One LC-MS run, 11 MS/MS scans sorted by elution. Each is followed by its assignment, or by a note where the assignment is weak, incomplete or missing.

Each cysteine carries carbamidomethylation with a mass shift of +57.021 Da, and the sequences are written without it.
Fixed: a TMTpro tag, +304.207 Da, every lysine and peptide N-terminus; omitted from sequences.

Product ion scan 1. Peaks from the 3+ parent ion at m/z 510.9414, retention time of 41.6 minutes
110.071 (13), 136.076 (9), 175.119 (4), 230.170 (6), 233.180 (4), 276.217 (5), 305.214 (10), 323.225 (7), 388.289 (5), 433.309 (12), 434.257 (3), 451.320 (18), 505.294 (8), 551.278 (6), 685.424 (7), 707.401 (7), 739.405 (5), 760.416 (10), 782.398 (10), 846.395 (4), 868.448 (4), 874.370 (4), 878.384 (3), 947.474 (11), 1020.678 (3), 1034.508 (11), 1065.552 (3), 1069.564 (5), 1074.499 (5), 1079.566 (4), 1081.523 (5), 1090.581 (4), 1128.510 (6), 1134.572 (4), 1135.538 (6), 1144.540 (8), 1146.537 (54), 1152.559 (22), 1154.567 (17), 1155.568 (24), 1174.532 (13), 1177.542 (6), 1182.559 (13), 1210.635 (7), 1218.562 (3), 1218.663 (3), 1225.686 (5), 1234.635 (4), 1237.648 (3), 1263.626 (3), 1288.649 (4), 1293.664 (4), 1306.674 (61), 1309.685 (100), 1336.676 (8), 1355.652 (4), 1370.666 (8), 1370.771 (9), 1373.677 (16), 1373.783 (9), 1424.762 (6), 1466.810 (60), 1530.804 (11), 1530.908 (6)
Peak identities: none made
Best match: unassigned

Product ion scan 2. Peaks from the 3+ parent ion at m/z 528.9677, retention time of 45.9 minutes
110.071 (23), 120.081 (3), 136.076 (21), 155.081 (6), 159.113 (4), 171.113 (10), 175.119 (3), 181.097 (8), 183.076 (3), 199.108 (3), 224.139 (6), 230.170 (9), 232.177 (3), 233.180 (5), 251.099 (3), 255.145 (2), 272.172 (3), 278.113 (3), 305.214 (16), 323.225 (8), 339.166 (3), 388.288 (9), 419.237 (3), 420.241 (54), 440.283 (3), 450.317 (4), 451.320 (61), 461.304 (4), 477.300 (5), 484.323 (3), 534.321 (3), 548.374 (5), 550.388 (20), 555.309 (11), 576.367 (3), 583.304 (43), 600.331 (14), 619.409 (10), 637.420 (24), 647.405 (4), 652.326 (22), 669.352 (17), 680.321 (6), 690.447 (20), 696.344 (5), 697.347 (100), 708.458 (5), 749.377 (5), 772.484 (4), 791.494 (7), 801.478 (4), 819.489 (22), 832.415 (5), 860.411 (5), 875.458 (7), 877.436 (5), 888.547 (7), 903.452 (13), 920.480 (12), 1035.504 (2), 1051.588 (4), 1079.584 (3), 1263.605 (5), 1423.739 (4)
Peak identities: {"451.32": "y1", "550.39": "y2", "637.42": "y3", "708.46": "y4", "791.49": "y5", "888.55": "y6", "420.24": "b1", "583.30": "b2", "697.35": "b3", "877.44": "b5", "1035.50": "b7", "619.41": "y3-18", "690.45": "y4-18", "680.32": "b3-17", "860.41": "b5-17", "555.31": "a2", "669.35": "a3", "155.08": "T[Dehydrated]A internal", "181.10": "PT[Dehydrated] internal", "278.11": "YN internal", "339.17": "PT[Dehydrated]AS internal", "136.08": "imm. Y", "305.21": "cleaved tag"}
Best match: DYNPT[Dehydrated]ASVK
Match confidence: 0.90
Precursor error: +0.5 ppm

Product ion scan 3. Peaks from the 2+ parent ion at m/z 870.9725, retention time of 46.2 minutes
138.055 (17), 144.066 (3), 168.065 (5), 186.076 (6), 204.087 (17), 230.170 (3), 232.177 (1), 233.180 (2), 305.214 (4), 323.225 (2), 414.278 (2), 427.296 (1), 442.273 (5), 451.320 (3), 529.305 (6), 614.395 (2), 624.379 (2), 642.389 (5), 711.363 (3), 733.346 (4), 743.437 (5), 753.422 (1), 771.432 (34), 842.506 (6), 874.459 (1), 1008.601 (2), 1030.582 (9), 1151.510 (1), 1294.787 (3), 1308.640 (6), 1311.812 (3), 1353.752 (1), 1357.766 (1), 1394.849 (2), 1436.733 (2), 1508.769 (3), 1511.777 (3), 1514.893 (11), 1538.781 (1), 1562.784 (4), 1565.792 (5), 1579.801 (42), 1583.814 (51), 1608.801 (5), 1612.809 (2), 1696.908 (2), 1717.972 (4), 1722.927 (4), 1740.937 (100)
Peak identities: none made
Best match: unknown

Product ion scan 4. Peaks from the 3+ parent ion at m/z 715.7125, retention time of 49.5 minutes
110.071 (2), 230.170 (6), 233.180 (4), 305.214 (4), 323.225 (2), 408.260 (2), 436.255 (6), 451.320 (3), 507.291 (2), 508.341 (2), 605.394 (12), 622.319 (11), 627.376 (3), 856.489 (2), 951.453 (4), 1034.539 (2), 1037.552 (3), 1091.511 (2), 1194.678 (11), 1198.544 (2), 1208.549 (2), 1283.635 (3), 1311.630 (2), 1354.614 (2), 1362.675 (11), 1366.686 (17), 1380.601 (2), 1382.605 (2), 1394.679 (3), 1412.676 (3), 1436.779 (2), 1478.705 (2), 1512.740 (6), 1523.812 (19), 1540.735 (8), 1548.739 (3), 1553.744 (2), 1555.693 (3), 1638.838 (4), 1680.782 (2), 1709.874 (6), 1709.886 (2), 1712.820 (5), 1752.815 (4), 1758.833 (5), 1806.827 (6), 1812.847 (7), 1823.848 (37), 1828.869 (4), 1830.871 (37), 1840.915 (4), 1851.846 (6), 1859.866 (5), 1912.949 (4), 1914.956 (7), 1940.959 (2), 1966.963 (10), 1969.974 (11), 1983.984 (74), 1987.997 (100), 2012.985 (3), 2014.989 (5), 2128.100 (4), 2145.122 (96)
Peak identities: none made
Best match: not identified

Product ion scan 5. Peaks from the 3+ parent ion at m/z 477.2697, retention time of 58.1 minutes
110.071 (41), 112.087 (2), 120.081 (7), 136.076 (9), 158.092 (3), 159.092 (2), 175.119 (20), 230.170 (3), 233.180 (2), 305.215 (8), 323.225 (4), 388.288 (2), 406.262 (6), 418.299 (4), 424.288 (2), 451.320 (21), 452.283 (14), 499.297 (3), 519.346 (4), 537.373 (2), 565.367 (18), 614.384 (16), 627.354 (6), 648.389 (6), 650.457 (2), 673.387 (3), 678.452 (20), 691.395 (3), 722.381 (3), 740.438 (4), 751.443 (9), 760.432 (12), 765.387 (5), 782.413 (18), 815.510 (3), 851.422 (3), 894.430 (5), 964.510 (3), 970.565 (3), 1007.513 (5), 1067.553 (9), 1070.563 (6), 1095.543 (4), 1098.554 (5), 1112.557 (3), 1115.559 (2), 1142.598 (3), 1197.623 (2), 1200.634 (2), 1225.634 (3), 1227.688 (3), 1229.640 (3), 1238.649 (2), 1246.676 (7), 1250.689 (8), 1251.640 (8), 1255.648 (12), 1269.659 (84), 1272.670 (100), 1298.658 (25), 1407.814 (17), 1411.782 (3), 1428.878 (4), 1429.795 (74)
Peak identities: {"175.12": "y1", "760.43": "y7", "406.26": "b1", "519.35": "b2", "1142.60": "b8", "158.09": "y1-17", "894.43": "y8-17", "1007.51": "y9-17", "1238.65": "b9-17", "1429.80": "p", "112.09": "imm. R-17", "305.22": "cleaved tag"}
Best match: TLESSIQGLR + a sodium ion in place of a proton (+21.982 Da) (site open)
Match confidence: 0.40

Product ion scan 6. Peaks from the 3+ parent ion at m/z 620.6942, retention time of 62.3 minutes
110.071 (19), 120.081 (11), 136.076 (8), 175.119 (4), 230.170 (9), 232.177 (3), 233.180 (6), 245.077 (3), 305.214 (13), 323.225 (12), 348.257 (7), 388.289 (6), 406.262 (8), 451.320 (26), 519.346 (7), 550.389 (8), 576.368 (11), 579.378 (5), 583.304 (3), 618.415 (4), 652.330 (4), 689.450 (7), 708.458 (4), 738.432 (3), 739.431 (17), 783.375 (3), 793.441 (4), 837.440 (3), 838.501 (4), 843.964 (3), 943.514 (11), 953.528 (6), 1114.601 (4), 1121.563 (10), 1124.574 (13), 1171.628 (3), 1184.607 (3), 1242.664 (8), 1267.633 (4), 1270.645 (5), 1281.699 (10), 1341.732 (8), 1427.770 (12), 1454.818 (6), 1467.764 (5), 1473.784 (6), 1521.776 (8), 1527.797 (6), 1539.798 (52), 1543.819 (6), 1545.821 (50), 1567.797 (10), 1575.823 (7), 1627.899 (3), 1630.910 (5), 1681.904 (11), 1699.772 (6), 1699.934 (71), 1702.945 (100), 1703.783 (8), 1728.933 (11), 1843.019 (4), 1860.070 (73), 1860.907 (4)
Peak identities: {"451.32": "y1", "579.38": "y2", "943.51": "y5", "1171.63": "y7", "1242.66": "y8", "1341.73": "y9", "1454.82": "y10", "406.26": "b1", "519.35": "b2", "618.42": "b3", "689.45": "b4", "1281.70": "b9", "1860.07": "p", "305.21": "cleaved tag"}
Best match: TIVAVEVQDQK with a sodium ion in place of a proton (+21.982 Da) (unlocalised)
Match confidence: 0.40

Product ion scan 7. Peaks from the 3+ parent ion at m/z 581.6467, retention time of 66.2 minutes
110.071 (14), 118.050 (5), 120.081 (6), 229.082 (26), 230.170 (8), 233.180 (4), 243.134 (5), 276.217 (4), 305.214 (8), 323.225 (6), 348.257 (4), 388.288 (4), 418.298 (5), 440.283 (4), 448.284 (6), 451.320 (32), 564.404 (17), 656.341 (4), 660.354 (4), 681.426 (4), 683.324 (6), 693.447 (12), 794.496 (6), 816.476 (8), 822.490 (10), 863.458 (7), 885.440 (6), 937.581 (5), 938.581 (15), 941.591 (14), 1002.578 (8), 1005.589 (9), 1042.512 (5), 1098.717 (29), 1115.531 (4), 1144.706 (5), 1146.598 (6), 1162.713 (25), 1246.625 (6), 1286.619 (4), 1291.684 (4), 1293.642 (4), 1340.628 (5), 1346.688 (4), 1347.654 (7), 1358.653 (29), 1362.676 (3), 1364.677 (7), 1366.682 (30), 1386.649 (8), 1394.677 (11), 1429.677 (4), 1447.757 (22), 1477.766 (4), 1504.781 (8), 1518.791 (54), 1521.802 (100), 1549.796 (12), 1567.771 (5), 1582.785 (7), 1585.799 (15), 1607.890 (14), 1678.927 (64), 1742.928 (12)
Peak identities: {"451.32": "y1", "564.40": "y2", "693.45": "y3", "794.50": "y4", "1291.68": "y8", "885.44": "b5-64", "1115.53": "b7-64", "1742.93": "p", "120.08": "imm. F", "305.21": "cleaved tag"}
Best match: M[Oxidation]NVFDTELK + a sodium ion in place of a proton (+21.982 Da) (site open)
Match confidence: 0.40

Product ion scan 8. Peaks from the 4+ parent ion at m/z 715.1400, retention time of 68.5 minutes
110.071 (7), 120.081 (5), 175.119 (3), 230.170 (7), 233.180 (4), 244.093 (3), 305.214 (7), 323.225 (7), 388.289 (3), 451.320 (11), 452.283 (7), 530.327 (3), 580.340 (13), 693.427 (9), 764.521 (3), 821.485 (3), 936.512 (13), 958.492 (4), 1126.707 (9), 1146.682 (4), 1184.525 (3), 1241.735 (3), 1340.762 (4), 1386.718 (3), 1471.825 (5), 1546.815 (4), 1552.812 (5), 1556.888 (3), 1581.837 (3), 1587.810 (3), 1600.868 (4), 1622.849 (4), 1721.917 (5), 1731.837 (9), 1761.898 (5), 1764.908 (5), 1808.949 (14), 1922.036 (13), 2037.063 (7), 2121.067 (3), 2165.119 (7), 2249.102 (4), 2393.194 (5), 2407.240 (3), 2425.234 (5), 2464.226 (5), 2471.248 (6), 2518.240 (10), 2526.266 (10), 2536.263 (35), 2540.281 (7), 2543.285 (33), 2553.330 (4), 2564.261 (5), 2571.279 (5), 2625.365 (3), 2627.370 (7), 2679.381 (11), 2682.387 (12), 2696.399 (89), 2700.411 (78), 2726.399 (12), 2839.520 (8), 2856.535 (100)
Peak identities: {"451.32": "y1", "1126.71": "y4", "1241.74": "y5", "1471.83": "y7", "1622.85": "y8", "1721.92": "y9", "1808.95": "y10", "1922.04": "y11", "2037.06": "y12", "2165.12": "y13", "452.28": "b1", "580.34": "b2", "693.43": "b3", "821.49": "b4", "936.51": "b5", "1386.72": "b9", "1731.84": "b12", "2407.24": "b15", "120.08": "imm. F", "305.21": "cleaved tag"}
Best match: FQIQDISVETEDNKEK + a sodium ion in place of a proton (+21.982 Da) (site open)
Match confidence: 0.90

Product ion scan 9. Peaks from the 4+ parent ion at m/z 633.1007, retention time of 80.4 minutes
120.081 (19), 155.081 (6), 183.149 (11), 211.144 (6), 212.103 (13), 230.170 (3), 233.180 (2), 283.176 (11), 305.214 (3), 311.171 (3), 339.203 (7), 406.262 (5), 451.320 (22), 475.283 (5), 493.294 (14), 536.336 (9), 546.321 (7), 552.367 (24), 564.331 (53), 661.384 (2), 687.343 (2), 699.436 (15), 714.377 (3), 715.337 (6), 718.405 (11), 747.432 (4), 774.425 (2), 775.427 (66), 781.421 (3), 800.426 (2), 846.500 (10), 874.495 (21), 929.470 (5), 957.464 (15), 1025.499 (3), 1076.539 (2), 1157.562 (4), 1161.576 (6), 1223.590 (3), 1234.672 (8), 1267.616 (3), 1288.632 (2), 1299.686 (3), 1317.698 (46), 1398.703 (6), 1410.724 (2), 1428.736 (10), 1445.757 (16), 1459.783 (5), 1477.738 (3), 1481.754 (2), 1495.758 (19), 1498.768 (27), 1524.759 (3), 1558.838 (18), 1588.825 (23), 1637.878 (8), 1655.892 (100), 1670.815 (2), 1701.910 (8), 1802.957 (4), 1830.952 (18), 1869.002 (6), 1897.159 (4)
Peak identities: {"451.32": "y1", "552.37": "y2", "699.44": "y3", "1317.70": "y8", "1445.76": "y9", "1558.84": "y10", "1655.89": "y11", "1869.00": "y14", "406.26": "b1", "493.29": "b2", "564.33": "b3", "661.38": "b4", "718.41": "b5", "775.43": "b6", "874.50": "b7", "1588.83": "b13", "1701.91": "b14", "1830.95": "b15", "1299.69": "y8-18", "1428.74": "y9-17", "714.38": "y9-18^2", "1637.88": "y11-18", "475.28": "b2-18", "546.32": "b3-18", "536.34": "a3", "747.43": "a6", "846.50": "a7", "1802.96": "a15", "155.08": "PG internal", "183.15": "PL-28 internal", "211.14": "PL internal", "212.10": "PGG internal", "311.17": "PGGV internal", "339.20": "PLQ internal", "715.34": "PLQPQE[Cation:Na] internal", "120.08": "imm. F", "305.21": "cleaved tag"}
Best match: TSAPGGVPLQPQELEFTK + a sodium ion in place of a proton (+21.982 Da) (site open)
Match confidence: 0.90

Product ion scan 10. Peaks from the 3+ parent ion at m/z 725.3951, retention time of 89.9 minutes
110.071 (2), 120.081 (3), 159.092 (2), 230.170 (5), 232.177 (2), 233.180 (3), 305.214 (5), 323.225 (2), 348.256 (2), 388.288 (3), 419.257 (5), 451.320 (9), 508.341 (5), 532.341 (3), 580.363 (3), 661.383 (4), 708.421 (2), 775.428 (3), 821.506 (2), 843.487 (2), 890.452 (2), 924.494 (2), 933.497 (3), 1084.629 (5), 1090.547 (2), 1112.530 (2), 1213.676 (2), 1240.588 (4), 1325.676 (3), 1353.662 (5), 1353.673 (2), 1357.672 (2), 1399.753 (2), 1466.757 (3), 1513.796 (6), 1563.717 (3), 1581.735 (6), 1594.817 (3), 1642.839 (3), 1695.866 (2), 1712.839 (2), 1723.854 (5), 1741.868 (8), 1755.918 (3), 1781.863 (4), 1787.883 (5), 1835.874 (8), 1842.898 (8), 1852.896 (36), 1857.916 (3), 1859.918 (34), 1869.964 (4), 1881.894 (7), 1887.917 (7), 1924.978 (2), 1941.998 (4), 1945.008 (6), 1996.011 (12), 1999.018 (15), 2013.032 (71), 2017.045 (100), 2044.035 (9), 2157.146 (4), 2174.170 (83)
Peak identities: {"451.32": "y1", "580.36": "y2", "708.42": "y3", "821.51": "y4", "1213.68": "y7", "1399.75": "y8", "1513.80": "y9", "1642.84": "y10", "1755.92": "y11", "419.26": "b1", "532.34": "b2", "661.38": "b3", "775.43": "b4", "1112.53": "b6", "1240.59": "b7", "1353.67": "b8", "1466.76": "b9", "1594.82": "b10", "1723.85": "b11", "1325.68": "a8", "1695.87": "a11", "2174.17": "p", "159.09": "imm. W", "305.21": "cleaved tag"}
Best match: NLENWEQILQEK with a sodium ion in place of a proton (+21.982 Da) (unlocalised)
Match confidence: 0.40

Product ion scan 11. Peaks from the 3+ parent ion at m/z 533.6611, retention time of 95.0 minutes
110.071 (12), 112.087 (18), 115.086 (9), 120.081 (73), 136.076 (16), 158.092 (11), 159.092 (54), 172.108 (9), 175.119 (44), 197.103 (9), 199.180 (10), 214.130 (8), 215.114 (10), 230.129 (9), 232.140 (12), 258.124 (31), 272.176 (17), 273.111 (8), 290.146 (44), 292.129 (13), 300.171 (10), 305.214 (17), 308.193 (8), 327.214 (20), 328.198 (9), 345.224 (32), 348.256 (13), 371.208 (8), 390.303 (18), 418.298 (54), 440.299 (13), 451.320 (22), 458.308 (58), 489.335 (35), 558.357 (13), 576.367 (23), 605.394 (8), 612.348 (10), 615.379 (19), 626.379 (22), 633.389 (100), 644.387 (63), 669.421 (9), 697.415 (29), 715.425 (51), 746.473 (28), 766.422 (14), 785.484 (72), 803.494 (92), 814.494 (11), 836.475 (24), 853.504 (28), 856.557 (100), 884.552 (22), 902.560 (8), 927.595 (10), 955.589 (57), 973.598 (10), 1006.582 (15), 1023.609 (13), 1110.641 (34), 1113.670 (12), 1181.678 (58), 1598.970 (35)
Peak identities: none made
Best match: unassigned

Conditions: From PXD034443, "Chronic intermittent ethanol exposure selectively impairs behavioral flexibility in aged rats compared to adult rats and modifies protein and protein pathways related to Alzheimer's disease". The sample was sourced from Rattus norvegicus. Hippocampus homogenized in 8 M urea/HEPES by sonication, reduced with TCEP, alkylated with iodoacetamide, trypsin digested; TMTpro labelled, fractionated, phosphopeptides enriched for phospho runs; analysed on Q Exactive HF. The sample: material: hippocampus; time: aged (70 weeks old at start); tmt mix: ethanol gavage and water gavage rats; fraction: 2. The digesting enzyme was trypsin. Instrument for these spectra: Q Exactive HF.